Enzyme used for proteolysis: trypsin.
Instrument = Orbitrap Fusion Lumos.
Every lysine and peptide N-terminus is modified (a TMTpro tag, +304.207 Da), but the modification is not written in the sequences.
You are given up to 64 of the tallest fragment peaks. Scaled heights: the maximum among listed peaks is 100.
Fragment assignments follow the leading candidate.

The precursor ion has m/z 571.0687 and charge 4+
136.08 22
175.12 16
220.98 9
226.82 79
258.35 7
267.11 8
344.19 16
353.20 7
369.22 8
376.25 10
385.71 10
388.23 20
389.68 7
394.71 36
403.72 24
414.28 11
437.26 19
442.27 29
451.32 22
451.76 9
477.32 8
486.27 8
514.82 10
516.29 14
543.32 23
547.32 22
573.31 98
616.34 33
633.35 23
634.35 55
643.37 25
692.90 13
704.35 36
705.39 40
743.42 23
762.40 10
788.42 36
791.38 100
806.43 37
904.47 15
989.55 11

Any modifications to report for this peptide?
No modification to report.

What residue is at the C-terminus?
Lysine, written K.

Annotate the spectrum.
451.32 = y(1), 514.82 = y(6)(2+), 643.37 = y(8)(2+), 692.90 = y(9)(2+), 743.42 = y(10)(2+), 376.25 = b(1), 633.35 = b(3), 136.08 = imm Y

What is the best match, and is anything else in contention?
AQEYTVEQLNHGRK
Confidence: 0.99
Could also be: -
Probable second peptide in the scan: AGGGSATLSMGQAAAR [z=3] - 175.12 = y(1), 388.23 = y(4), 516.29 = y(5), 547.32 = b(4), 573.31 = y(6), 634.35 = b(5), 704.35 = y(7), 705.39 = b(6), 791.38 = y(8), 806.43 = b(7), 904.47 = y(9)